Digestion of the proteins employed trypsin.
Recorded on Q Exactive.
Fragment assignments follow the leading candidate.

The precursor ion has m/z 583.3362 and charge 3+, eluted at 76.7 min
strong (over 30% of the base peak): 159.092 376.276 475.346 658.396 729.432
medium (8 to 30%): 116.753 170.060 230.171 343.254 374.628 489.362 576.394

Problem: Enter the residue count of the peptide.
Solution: Length: 11 residues.

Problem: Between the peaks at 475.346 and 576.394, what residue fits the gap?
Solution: With a residue mass of 101.048, threonine (T) matches the gap of 101.048.

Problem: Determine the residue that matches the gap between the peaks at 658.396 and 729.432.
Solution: Taking the difference yields 71.036, in agreement with alanine (A), residue mass 71.037.

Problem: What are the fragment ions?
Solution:
376.28	y(1) +K(tmt)
475.35	y(2) +V
576.39	y(3) +T
343.25	b(1) +(tmt)-I
658.40	b(4) +SLD
729.43	b(5) +A
159.09	immonium W
230.17	whole tag

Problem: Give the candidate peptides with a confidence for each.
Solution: {"(tmt)-ISLDAWEQTVK(tmt)": "99%"}

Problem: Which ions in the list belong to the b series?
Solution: b1, b4 and b5.

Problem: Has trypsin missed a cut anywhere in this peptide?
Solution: None were missed.

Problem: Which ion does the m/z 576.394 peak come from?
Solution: Ion y(3) is the peak at m/z 576.394: the last 3 residues (TVK), charge 1+.